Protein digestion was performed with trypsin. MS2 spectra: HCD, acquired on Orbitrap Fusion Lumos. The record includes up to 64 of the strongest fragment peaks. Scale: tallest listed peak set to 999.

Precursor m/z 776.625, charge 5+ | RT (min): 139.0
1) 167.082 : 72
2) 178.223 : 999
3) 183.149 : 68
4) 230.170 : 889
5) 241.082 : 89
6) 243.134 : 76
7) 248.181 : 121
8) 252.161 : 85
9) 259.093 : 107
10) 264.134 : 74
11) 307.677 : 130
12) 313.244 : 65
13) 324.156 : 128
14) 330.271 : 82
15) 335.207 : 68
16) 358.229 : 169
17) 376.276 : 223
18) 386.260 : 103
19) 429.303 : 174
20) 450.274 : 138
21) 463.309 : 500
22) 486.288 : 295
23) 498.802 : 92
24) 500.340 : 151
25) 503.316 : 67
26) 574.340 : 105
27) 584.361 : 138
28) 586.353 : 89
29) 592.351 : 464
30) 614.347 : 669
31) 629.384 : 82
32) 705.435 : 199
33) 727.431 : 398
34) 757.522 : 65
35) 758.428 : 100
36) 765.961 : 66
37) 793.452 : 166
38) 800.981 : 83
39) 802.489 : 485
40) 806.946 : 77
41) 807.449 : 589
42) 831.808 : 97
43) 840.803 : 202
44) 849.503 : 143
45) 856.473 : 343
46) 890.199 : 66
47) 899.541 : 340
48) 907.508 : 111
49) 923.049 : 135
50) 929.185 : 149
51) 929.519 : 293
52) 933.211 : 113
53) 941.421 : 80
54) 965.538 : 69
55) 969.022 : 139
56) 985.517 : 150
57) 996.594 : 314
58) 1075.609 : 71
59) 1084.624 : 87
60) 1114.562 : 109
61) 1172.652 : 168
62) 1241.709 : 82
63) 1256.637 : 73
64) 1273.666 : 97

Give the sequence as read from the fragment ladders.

The precursor has m/z 776.625 and charge 5+, which gives a neutral mass of 3878.089 Da.

y ladder from the C-terminus, baseline water + proton = 19.018:
y1 376.276: +357.258 = K(+229.16)
y2 463.309: +87.033 = S
y3 592.351: +129.042 = E
y4 705.435: +113.084 = L/I
y5 802.489: +97.054 = P
y6 899.541: +97.052 = P
y7 996.594: +97.053 = P
Between the last y ion and the whole peptide (MH+): 2882.50 = a stretch that the mass alone does not identify

The b-ion series, read from the N-terminus, with a start of 1.007 (one proton):
b1 358.229: +357.222 = Q with the terminal +229.16
b2 486.288: +128.059 = Q
b3 614.347: +128.059 = Q
b4 727.431: +113.084 = L/I
b5 856.473: +129.042 = E
b6 985.517: +129.044 = E
b7 1114.562: +129.045 = E
b9 1256.637: +142.075 = perhaps A + A

From b 1256.637, y 996.594 and the neutral mass: 1626.87 = a stretch that the mass alone does not identify

Together the steps give (tmt)-QQQLEEE[142.075 Da][1626.87 Da]PPPLESK(tmt), with each open stretch written as its mass. Any L could be I.

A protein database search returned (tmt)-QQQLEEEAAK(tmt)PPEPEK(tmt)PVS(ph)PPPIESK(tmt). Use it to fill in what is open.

AA accounts for the 142.075 gap (calc. 142.074).
K(tmt)PPEPEK(tmt)PVS(ph) accounts for the 1626.87 gap (calc. 1626.879).
The whole peptide comes to 3878.089 Da, against 3878.089 measured.

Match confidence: 99%
Peak labels: 230.17 tag ion; 614.35 b3; 807.45 b10^2+; 463.31 y2; 802.49 y5; 592.35 y3; 727.43 b4; 856.47 b5; 899.54 y6; 996.59 y7; 486.29 b2; 376.28 y1; 840.80 b16^3+; 705.44 y4; 429.30 int(AK(tmt)); 358.23 b1; 500.34 int(AAK(tmt)); 985.52 b6; 969.02 b13^2+; 450.27 y6^2+; 584.36 int(PEK(tmt)); 923.05 y13-H3PO4^2+; 324.16 int(PPE); 907.51 int(PPEPEK(tmt)); 1114.56 b7; 259.09 int(EE); 574.34 y3-H2O; 498.80 y7^2+; 586.35 a3; 241.08 int(EE-H2O); 1084.62 y16-H3PO4^2+; 629.38 int(EAAK(tmt)); 243.13 int(LE); 1256.64 b9; 965.54 y20^3+